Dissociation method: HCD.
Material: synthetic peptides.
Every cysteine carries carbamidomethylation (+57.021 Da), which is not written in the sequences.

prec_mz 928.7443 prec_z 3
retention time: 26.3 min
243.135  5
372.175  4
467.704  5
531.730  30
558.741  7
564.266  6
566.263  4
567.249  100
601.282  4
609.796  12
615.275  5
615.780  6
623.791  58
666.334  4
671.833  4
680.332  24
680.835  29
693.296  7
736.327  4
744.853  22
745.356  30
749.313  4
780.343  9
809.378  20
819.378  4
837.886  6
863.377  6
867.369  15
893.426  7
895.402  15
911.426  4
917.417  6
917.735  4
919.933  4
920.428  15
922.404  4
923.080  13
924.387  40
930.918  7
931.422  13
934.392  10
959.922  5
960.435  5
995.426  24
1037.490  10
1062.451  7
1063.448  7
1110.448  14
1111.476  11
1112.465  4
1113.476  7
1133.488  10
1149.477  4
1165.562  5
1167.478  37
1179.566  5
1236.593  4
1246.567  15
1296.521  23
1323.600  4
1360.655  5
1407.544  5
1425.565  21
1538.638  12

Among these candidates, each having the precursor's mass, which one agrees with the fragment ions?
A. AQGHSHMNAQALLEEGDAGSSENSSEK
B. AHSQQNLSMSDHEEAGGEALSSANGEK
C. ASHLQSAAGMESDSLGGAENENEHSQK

Answer A: AQGHSHMNAQALLEEGDAGSSENSSEK. The matched b and y ions number 26 for A, 1 for B and 0 for C.

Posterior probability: 99%
Identified fragments: [(243.14, "int LE"), (372.18, "int LEE"), (467.70, "b9++"), (531.73, "b10++"), (558.74, "b11-NH3++"), (564.27, "y5+"), (567.25, "b11++"), (615.28, "b12-NH3++"), (615.78, "b12-NH3++ isotope"), (623.79, "b12++"), (680.33, "b13++"), (680.84, "b13++ isotope"), (693.30, "y6+"), (744.85, "b14++"), (745.36, "b14++ isotope"), (749.31, "b7+"), (780.34, "y7+"), (809.38, "b15++"), (837.89, "b16++"), (867.37, "y8+"), (895.40, "b17++"), (922.40, "b18-NH3++"), (924.39, "y9+"), (930.92, "b18++"), (931.42, "b18++ isotope"), (934.39, "b9+"), (995.43, "y10+"), (1062.45, "b10+"), (1063.45, "b10+ isotope"), (1110.45, "y11+"), (1133.49, "b11+"), (1149.48, "y12-H2O+"), (1167.48, "y12+"), (1246.57, "b12+"), (1296.52, "y13+"), (1407.54, "y14-H2O+"), (1425.57, "y14+"), (1538.64, "y15+")]